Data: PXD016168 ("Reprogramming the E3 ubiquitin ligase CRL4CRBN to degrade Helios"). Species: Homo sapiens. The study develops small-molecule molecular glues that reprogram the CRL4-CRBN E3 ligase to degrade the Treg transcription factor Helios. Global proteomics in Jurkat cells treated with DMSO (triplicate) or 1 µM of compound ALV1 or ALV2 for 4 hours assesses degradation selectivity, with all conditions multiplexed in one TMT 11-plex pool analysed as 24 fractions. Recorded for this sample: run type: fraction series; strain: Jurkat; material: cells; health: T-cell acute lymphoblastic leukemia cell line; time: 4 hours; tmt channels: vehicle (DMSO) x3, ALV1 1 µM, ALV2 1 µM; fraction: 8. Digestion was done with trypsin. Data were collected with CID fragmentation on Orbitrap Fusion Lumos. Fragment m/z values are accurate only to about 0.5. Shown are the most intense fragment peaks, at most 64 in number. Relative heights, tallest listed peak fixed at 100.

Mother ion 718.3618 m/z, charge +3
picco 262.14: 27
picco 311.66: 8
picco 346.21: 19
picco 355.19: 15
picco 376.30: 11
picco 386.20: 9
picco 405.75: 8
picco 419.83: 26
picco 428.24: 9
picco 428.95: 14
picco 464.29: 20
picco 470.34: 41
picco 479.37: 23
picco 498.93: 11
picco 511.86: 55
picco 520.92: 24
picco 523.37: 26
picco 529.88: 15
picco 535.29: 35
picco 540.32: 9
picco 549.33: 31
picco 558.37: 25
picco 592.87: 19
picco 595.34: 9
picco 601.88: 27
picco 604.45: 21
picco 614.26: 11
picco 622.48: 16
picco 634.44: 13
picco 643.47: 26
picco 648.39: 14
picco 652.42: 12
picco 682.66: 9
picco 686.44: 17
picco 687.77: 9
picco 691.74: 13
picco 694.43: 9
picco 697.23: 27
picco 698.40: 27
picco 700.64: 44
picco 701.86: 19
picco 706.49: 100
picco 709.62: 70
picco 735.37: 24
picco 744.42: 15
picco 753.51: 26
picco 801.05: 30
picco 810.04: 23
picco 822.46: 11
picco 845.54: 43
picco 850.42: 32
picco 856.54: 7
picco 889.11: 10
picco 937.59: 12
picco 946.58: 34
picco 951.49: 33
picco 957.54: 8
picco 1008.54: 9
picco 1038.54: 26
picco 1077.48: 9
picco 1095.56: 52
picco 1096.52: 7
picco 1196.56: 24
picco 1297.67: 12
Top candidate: [TMT6plex]-GVHVSFTTGSTDSLASDSR
ID confidence: very strong
Alternative assignments: -
Modified residues: a TMT 6/10/11-plex tag on the N-terminus; Elemental formula: C87[13C]4H146N25[15N]O34; Calculated mass: 2152.0599 Da; Intensity explained: 62%; From protein: Inactive tyrosine-protein kinase PRAG1 (PRAG1, Q86YV5); Protein positions: 750-768; Measured neutral mass: 2152.064 Da; Residues the ladder does not order: G1-V2, S18-R19
Ions assigned:
| m/z | ion |
|---|---|
| 262.14 | y2+ |
| 311.66 | b4++ |
| 355.19 | b5++ |
| 386.20 | b2+ |
| 428.95 | b6++ |
| 464.29 | y4+ |
| 479.37 | b7++ |
| 523.37 | b3+ |
| 529.88 | b8++ |
| 535.29 | y5+ |
| 549.33 | b9-H2O++ |
| 558.37 | b9++ |
| 592.87 | b10-H2O++ |
| 601.88 | b10++ |
| 604.45 | b4-H2O+ |
| 622.48 | b4+ |
| 643.47 | b11-H2O++ |
| 648.39 | y6+ |
| 652.42 | b11++ |
| 709.62 | b12++ or b5+ |
| 735.37 | y7+ |
| 744.42 | b13-H2O++ |
| 753.51 | b13++ |
| 801.05 | b14-H2O++ |
| 810.04 | b14++ |
| 845.54 | b15++ |
| 850.42 | y8+ |
| 856.54 | b6+ |
| 889.11 | b16++ |
| 937.59 | b17-H2O++ |
| 946.58 | b17++ |
| 951.49 | y9+ |
| 957.54 | b7+ |
| 1038.54 | y10+ |
| 1077.48 | y11-H2O+ |
| 1095.56 | y11+ |
| 1096.52 | y11+ 13C |
| 1196.56 | y12+ |
| 1297.67 | y13+ |